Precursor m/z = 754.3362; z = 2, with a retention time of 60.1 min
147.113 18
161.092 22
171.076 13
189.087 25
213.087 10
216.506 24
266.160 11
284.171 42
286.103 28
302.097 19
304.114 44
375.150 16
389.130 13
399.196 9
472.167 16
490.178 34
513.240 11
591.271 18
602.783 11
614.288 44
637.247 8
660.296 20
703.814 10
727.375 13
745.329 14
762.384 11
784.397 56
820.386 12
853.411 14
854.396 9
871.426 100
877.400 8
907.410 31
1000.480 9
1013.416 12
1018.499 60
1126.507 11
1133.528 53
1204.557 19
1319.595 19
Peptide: TSDADFSGITNDHK
Assignment confidence: 0.99
PTMs: none
Formula: C62H94N18O26
Theoretical neutral mass: 1506.6587 Da
Intensity explained: 85%
Backbone bonds with an ion: 13 of 13
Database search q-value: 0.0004
From protein: Endopin 2C (Q32T06)
Location: 331-344
Species: Bos taurus
Measured neutral mass: 1506.658 Da
Cleavage: one end was not made by the enzyme
Order not fixed by the main ion series: none
What each peak is:
y1 +K: 147.113
y2 +H: 284.171
y3 +D: 399.196
y4 +N: 513.240
y5 +T: 614.288
y6 +I: 727.375
y7 +G: 784.397
y8 +S: 871.426
y9 +F: 1018.499
y10 +D: 1133.528
y11 +A: 1204.557
y11++: 602.783
y12 +D: 1319.595
y12++: 660.296
y13++ +S: 703.814
b2 +TS: 189.087
b3 +D: 304.114
b4 +A: 375.150
b5 +D: 490.178
b6 +F: 637.247
y2-H2O: 266.160
y8-H2O: 853.411
y8-NH3: 854.396
y9-H2O: 1000.480
b2-H2O: 171.076
b3-H2O: 286.103
b5-H2O: 472.167
a2: 161.092
parent-H2O++: 745.329
internal DAD: 302.097
internal SDAD: 389.130

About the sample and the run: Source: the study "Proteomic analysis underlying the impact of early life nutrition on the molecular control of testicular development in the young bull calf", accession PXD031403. Taxonomy: Bos taurus. Sample conditions: material: testes parenchyma. Digested with trypsin. The mass spectrometer used was Q Exactive, with HCD as the fragmentation method.